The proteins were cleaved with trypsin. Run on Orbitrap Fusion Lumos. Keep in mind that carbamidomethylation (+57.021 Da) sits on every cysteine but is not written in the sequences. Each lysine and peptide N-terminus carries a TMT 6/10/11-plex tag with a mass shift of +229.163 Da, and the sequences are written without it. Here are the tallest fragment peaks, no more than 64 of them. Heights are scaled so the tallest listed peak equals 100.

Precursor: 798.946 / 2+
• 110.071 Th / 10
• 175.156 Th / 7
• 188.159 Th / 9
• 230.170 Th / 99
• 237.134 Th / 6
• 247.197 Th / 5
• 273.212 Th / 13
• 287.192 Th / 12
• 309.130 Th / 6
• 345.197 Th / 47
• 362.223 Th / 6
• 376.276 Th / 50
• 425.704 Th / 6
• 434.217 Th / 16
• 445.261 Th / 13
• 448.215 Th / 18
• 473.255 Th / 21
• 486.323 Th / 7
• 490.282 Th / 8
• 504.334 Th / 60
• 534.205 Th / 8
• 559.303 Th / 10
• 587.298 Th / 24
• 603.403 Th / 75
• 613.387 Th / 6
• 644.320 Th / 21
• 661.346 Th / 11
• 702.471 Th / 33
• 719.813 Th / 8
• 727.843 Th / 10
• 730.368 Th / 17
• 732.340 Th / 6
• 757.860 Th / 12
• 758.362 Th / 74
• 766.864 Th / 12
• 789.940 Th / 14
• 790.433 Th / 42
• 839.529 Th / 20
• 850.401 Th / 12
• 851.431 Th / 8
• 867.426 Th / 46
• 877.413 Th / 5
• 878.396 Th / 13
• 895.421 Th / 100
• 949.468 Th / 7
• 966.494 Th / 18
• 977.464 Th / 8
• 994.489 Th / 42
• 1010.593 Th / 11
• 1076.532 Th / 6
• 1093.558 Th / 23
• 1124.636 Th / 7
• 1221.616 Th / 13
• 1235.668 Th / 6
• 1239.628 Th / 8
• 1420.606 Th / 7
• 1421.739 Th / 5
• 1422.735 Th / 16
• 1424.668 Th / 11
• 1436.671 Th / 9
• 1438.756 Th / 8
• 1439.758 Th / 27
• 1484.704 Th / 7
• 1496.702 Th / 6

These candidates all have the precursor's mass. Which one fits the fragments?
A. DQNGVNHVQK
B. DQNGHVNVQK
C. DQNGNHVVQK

C, i.e. DQNGNHVVQK. Count the b and y ions that match: 12 for A, 12 for B and 17 for C.

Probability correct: 0.99
Assigned peaks:
376.276,y1
504.334,y2
603.403,y3
702.471,y4
839.529,y5
1010.593,y7
1124.636,y8
345.197,b1
473.255,b2
587.298,b3
644.320,b4
758.362,b5
895.421,b6
448.215,b6(2+)
994.489,b7
1093.558,b8
1221.616,b9
486.323,y2-H2O
1235.668,y9-NH3
877.413,b6-H2O
878.396,b6-NH3
977.464,b7-NH3
1076.532,b8-NH3
445.261,a2
559.303,a3
730.368,a5
867.426,a6
966.494,a7
789.940,p-H2O(2+)
790.433,p-NH3(2+)
237.134,int HV
309.130,int GNH
110.071,Imm-H
230.170,tag ion